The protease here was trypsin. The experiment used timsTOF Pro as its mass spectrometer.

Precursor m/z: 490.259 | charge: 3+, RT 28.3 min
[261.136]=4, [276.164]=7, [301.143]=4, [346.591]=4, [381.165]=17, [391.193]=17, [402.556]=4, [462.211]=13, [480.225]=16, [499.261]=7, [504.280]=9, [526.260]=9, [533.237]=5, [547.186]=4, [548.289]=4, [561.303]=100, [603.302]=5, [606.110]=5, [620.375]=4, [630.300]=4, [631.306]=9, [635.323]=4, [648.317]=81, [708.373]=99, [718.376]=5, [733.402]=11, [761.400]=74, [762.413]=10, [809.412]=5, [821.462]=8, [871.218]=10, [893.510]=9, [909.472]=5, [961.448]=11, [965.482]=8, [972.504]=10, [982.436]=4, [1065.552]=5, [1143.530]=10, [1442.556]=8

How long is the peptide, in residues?
The peptide is 13 residues long.

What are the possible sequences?
EHNVPALFGIDTR 99%

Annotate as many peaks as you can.
561.303 y(5), 708.373 y(6), 648.317 b(6), 761.400 b(7), 391.193 y(3), 480.225 b(4), 462.211 b(4)-H2O, 733.402 a(7), 972.504 y(9)-NH3, 504.280 y(4), 821.462 y(7), 965.482 b(9), 276.164 y(2), 630.300 b(6)-H2O

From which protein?
Uncharacterized protein (AM588_10006240, A0A0W8DI62), residues 213 to 225 (other genes whose proteins hold it: 1).

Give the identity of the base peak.
m/z 561.303 = y(5); the last 5 residues (GIDTR), charge 1+.